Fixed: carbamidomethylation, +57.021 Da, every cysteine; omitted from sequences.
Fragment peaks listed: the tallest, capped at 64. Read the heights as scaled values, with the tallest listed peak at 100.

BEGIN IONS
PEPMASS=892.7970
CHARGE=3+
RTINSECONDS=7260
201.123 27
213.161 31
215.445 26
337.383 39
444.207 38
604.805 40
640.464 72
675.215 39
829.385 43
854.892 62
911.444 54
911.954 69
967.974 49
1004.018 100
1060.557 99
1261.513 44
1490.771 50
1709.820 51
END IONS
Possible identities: unidentified

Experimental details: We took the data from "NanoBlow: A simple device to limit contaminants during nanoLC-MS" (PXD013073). Species: Mus musculus. The sample: material: brain tryptic digest; dose: 100 ng peptide injected. Digested with trypsin. Data were collected with HCD fragmentation on Q Exactive.